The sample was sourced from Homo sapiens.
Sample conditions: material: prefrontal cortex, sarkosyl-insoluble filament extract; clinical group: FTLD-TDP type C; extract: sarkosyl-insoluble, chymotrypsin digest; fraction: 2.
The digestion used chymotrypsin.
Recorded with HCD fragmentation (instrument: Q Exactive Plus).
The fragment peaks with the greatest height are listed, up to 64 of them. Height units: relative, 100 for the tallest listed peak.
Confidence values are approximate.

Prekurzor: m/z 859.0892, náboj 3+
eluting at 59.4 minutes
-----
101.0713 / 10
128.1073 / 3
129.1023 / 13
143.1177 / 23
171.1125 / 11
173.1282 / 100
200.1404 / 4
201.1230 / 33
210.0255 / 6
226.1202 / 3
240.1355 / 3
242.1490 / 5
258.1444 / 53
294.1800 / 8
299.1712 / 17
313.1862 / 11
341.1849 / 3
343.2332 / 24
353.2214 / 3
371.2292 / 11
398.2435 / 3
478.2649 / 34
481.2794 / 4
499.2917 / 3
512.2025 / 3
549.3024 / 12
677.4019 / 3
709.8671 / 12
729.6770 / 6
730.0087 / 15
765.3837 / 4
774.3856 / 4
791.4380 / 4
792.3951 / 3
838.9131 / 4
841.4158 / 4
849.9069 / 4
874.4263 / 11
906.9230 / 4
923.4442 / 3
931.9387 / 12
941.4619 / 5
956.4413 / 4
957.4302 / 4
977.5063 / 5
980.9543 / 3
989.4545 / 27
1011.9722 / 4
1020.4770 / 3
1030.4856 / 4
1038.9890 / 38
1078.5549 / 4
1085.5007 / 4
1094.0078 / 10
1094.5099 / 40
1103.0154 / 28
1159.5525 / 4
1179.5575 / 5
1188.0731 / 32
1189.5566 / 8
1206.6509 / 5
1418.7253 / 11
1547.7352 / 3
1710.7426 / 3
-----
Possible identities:
1. SIGIQVDDAEEPDKTGENKAPSKF 99%
Molecular formula: C110H175N29O42; Bond coverage: 18 of 23; Measured neutral mass: 2574.246 Da; Order taken from the database: S1-I2, P12-D13, G16-E17, P21-S22, K23-F24
Annotated peaks:
101.0713  imm Q
143.1177  int IG-CO
171.1125  int IG
173.1282  a(2)
200.1404  int KA
201.1230  b(2)
240.1355  b(3)-H2O
242.1490  int IQ
258.1444  b(3)
294.1800  y(2)
299.1712  int GIQ
313.1862  int PSK
343.2332  a(4)
353.2214  b(4)-H2O
371.2292  b(4)
478.2649  y(4)
481.2794  b(5)-H2O
499.2917  b(5)
549.3024  y(5)
677.4019  y(6)
709.8671  y(13)²⁺
765.3837  y(14)-H2O²⁺
774.3856  y(14)²⁺
791.4380  y(7)
838.9131  y(15)²⁺
874.4263  y(16)²⁺
931.9387  y(17)²⁺
977.5063  y(9)
980.9543  y(18)-NH3²⁺
989.4545  y(18)²⁺
1030.4856  y(19)-NH3²⁺
1038.9890  y(19)²⁺
1078.5549  y(10)
1094.0078  y(20)-H2O²⁺
1094.5099  y(20)-NH3²⁺
1103.0154  y(20)²⁺
1159.5525  y(21)²⁺
1179.5575  y(22)-NH3²⁺
1188.0731  y(22)²⁺
1206.6509  y(11)
1418.7253  y(13)